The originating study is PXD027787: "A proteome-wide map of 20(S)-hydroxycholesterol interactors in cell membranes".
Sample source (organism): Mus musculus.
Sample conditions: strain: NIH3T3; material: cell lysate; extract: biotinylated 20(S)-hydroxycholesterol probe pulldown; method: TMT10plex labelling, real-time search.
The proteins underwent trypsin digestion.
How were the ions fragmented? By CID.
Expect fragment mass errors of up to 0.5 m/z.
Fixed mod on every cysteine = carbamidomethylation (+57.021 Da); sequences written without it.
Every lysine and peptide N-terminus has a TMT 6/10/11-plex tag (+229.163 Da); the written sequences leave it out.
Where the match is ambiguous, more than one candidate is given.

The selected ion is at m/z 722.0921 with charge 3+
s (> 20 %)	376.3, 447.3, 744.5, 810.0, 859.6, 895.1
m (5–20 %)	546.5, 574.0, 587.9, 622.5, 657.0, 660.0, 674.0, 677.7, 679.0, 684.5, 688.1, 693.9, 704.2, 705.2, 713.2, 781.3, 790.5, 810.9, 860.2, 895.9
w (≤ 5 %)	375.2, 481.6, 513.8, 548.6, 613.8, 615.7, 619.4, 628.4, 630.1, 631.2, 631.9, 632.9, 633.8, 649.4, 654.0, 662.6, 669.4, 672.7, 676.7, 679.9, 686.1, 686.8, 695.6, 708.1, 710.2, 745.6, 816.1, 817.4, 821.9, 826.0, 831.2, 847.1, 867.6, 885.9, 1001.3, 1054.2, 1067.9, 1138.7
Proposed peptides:
1) FM(ox)PAGLIAGASLLMVAK - probable
Mods: oxidation on M2
Chemical formula: C94[13C]8H172N20[15N]2O24S2
Precursor mass error: -1.0 ppm
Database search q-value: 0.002
Species: Mus musculus
Neutral mass: 2163.254 Da
Residues the ladder does not order: F1-L12
Fragment ions: 376.3 y1 | 447.3 y2 | 546.5 y3 | 790.5 y5 | 744.5 b13++ | 810.0 b14++ | 859.6 b15++ | 622.5 b11-H2O++ | 679.0 b12-H2O++